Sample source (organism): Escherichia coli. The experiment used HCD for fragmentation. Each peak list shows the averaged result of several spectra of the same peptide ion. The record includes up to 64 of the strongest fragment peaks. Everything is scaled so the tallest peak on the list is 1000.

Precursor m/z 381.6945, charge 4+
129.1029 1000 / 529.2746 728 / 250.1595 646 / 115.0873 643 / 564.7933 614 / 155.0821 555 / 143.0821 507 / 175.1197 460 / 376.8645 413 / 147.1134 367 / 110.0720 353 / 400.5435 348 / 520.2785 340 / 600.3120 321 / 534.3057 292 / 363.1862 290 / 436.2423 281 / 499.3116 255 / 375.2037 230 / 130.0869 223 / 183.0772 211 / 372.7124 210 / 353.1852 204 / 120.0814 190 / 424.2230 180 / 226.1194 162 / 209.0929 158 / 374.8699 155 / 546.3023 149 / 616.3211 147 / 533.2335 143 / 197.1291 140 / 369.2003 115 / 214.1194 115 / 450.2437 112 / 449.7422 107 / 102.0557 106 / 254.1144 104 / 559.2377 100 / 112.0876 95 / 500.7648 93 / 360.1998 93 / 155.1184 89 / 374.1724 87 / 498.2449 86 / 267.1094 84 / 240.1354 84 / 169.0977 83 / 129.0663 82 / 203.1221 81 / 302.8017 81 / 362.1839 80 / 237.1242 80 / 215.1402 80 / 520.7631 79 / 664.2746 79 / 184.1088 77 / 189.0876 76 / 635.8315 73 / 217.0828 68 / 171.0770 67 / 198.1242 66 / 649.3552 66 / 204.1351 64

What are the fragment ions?
529.27 y9^2, 250.16 y4^2, 115.09 int. AA-28, 564.79 y10^2, 155.08 a2, 143.08 int. AA, 175.12 y1, 376.86 y10^3, 400.54 y11^3, 600.31 y11^2, 363.19 y6-18^2, 436.24 y7^2, 499.31 y4, 183.08 b2, 353.19 y9^3, 424.22 y12^3, 226.12 a3, 214.12 int. AAA, 102.06 imm(E), 254.11 b3, 112.09 imm(R-17), 500.76 y8^2, 169.10 int. AP, 129.07 int. AG, 520.76 y9-17^2, 635.83 y12^2

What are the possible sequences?
E[Glu->pyro-Glu]AAAAAGEKEDAPRR
P(correct): 0.99

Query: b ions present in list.
b2 and b3.

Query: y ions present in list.
y1, y4, y7, y8, y9, y10, y11 and y12.

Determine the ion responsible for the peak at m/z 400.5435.
m/z 400.5435 is y11^3: the last 11 residues (AAGEKEDAPRR), charge 3+.